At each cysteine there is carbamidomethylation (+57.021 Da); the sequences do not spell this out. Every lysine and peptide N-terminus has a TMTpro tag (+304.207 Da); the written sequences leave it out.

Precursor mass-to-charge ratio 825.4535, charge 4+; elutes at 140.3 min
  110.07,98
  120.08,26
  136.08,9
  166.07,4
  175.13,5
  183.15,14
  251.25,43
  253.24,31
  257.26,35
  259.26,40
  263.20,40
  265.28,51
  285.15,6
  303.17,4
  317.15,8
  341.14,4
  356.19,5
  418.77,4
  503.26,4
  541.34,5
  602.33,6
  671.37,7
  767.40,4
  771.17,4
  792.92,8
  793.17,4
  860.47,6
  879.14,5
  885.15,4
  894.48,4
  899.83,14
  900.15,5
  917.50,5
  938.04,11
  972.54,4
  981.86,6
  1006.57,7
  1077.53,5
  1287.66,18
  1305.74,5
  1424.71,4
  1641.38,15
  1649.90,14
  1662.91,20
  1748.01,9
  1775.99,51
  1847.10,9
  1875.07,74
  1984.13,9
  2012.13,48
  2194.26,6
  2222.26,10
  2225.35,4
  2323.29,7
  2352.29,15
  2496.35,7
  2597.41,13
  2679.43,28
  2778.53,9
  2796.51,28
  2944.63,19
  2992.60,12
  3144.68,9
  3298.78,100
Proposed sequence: LNSVQSSERPLFLVHPIEGSTTVFHSL
Estimated confidence: 65%
Measured neutral mass: 3297.785 Da
Fragment ions:
  110.07,98 (immonium H)
  120.08,26 (immonium F)
  136.08,9 (unknown)
  166.07,4 (unknown)
  175.13,5 (unknown)
  183.15,14 (unknown)
  251.25,43 (unknown)
  253.24,31 (unknown)
  257.26,35 (unknown)
  259.26,40 (unknown)
  263.20,40 (unknown)
  265.28,51 (unknown)
  285.15,6 (unknown)
  303.17,4 (unknown)
  317.15,8 (unknown)
  341.14,4 (unknown)
  356.19,5 (y3)
  418.77,4 (unknown)
  503.26,4 (y4)
  541.34,5 (unknown)
  602.33,6 (y5)
  671.37,7 (b15^3)
  767.40,4 (unknown)
  771.17,4 (unknown)
  792.92,8 (unknown)
  793.17,4 (unknown)
  860.47,6 (unknown)
  879.14,5 (unknown)
  885.15,4 (unknown)
  894.48,4 (unknown)
  899.83,14 (b22^3)
  900.15,5 (unknown)
  917.50,5 (unknown)
  938.04,11 (b14^2)
  972.54,4 (unknown)
  981.86,6 (b24^3)
  1006.57,7 (b15^2)
  1077.53,5 (y10)
  1287.66,18 (y12)
  1305.74,5 (unknown)
  1424.71,4 (y13)
  1641.38,15 (unknown)
  1649.90,14 (precursor^2)
  1662.91,20 (b12)
  1748.01,9 (a13)
  1775.99,51 (b13)
  1847.10,9 (unknown)
  1875.07,74 (b14)
  1984.13,9 (a15)
  2012.13,48 (b15)
  2194.26,6 (a17)
  2222.26,10 (b17)
  2225.35,4 (unknown)
  2323.29,7 (unknown)
  2352.29,15 (unknown)
  2496.35,7 (unknown)
  2597.41,13 (unknown)
  2679.43,28 (b22-18)
  2778.53,9 (b23-18)
  2796.51,28 (b23)
  2944.63,19 (unknown)
  2992.60,12 (unknown)
  3144.68,9 (unknown)
  3298.78,100 (precursor)

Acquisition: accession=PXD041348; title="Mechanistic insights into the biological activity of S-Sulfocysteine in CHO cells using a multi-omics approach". The sample was obtained from Cricetulus griseus. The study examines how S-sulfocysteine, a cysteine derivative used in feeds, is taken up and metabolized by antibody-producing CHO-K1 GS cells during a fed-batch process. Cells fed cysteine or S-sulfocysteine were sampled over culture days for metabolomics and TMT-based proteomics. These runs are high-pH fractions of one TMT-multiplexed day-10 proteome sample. Sample conditions: run type: fraction series; strain: CHO-K1 GS; material: cells; extract: tryptic peptides, high pH reversed-phase fraction; fraction: fraction 4. Cleavage enzyme: trypsin. Spectra from timsTOF Pro.